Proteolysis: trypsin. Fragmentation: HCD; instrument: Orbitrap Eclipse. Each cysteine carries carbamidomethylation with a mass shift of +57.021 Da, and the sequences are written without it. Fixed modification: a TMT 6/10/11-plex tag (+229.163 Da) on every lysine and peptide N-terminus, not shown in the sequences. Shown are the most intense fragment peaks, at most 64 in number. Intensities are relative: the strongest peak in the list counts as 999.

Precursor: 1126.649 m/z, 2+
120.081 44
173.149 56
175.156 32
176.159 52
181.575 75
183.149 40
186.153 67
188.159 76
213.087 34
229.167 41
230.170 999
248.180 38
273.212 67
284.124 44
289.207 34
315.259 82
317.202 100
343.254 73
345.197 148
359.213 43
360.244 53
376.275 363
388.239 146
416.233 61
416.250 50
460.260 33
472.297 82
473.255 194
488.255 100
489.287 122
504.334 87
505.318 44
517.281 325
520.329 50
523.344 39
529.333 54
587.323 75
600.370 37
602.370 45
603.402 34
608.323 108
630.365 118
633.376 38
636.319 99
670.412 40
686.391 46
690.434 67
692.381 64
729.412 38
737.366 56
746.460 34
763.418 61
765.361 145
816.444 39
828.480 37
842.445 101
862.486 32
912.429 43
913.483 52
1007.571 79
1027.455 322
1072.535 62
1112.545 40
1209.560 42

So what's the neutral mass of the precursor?
Computed: 2251.283 Da. Method: (m/z − 1.00728) × 2.

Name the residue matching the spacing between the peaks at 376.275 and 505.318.
The gap comes to 129.043. The residue that fits is glutamate (E), residue mass 129.043.

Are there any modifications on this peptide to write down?
Negative.

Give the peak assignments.
y1 (376.275), y2 (505.318), y3 (633.376), y4 (746.460), y10(2+) (670.412), b1 (317.202), b2 (388.239), b3 (517.281), b4 (630.365), b6 (842.445), b7 (913.483), a1 (289.207), a2 (360.244), a3 (489.287), a4 (602.370), int. PDA (284.124), cleaved tag (230.170)

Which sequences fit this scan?
1) SAELPDAVGPIVQLQEK	firm

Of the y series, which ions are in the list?
y1, y2, y3, y4 and y10.

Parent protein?
KH domain-containing RNA-binding protein QKI (Qki, Q9QYS9), residues 69 to 85.